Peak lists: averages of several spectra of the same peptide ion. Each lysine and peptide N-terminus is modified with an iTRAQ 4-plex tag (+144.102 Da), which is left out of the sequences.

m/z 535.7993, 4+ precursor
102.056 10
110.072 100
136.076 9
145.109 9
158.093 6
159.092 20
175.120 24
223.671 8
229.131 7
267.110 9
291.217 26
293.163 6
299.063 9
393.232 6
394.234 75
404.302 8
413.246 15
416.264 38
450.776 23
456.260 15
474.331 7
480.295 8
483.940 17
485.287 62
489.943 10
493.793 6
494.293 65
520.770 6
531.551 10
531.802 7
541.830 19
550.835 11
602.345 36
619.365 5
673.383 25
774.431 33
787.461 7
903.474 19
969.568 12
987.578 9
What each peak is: [(175.120, "y1 +R"), (416.264, "y4 +GLA"), (602.345, "y5 +W"), (673.383, "y6 +A"), (774.431, "y7 +T"), (903.474, "y8 +E"), (520.770, "y9²⁺ +H"), (474.331, "b2 +GK"), (787.461, "b5 +PTD"), (394.234, "b5²⁺"), (450.776, "b6²⁺ +L"), (987.578, "b7 +S"), (494.293, "b7²⁺"), (550.835, "b8²⁺ +I"), (619.365, "b9²⁺ +H"), (413.246, "b9³⁺"), (456.260, "b10³⁺ +E"), (489.943, "b11³⁺ +T"), (158.093, "y1-NH3"), (229.131, "y2-NH3"), (293.163, "y5-NH3²⁺"), (969.568, "b7-H2O"), (485.287, "b7-H2O²⁺"), (541.830, "b8-H2O²⁺"), (531.551, "prec-NH3⁴⁺"), (267.110, "internal HE"), (102.056, "E immonium"), (110.072, "H immonium"), (159.092, "W immonium"), (145.109, "intact tag"), (531.802, "prec-NH3⁴⁺ 13C")]
Shortlist:
#1 GKPTDLSIHETAWGLAR	99%
Modified residues: only the fixed ones
Explained intensity: 88%
Bonds covered: 11 of 16
Species: Plasmodium falciparum
Order not fixed by the main ion series: G1-K2, P3-D5, G14-A16

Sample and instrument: The biological source of the sample is Plasmodium falciparum. Spectra were acquired by HCD fragmentation.